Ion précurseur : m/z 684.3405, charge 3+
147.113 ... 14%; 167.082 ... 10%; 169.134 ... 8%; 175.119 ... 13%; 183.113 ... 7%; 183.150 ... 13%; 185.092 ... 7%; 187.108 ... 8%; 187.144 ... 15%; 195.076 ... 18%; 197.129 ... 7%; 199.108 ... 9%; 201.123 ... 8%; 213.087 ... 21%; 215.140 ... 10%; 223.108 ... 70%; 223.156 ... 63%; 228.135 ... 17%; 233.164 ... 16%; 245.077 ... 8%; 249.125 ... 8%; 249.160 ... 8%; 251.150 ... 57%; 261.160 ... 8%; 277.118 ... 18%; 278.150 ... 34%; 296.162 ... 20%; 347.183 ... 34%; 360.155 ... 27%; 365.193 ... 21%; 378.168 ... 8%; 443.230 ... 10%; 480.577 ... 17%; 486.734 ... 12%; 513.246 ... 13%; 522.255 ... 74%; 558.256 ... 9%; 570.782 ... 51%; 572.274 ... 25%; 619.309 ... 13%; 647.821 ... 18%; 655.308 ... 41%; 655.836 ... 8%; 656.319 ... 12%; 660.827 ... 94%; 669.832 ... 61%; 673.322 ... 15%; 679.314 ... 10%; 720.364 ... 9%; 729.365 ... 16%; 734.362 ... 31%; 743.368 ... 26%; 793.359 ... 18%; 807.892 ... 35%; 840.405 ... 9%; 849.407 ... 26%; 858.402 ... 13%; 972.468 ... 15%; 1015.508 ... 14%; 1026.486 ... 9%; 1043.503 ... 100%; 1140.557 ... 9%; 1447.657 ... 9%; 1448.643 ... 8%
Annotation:
- y2, 223.108
- b2, 251.150
- b3, 365.193
- b9, 972.468
- b9^2, 486.734
- b10, 1043.503
- b10^2, 522.255
- b11, 1140.557
- b11^2, 570.782
- b12^2, 619.309
- b13^2, 669.832
- b14^2, 743.368
- b15^2, 807.892
- b3-H2O, 347.183
- b8-H2O, 840.405
- b10-NH3, 1026.486
- b10-H2O^2, 513.246
- b13-H2O^2, 660.827
- b14-H2O^2, 734.362
- b16-H2O^2, 849.407
- a2, 223.156
- a10, 1015.508
- internal-TL-CO, 187.144
- internal-TL-H2O, 197.129
- internal-PT, 199.108
- internal-TL, 215.140
- internal-IN, 228.135
- internal-LF-CO, 233.164
- internal-TF, 249.125
- internal-LF, 261.160
- internal-FE, 277.118
- internal-PPT-H2O, 278.150
- internal-PPT, 296.162
- internal-TFE-H2O, 360.155
- internal-TFE, 378.168
- internal-PPTF, 443.230
- internal-PPTFE, 572.274
- internal-PPTFET, 673.322
Peptide: HINPTGHTNAPPTFETLFG (confident, 99%)
Mods: none
Mass error: +4.3 ppm
Explained intensity: 77%
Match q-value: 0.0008
Species: Caenorhabditis elegans
Observed mass: 2050.000 Da
Termini: one end was not made by the enzyme

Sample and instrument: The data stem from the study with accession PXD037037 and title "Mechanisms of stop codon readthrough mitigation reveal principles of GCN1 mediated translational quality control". The study covers Caenorhabditis elegans and Homo sapiens. Proteins were cut into peptides with trypsin. Spectra were acquired by HCD fragmentation; the instrument was Q Exactive HF.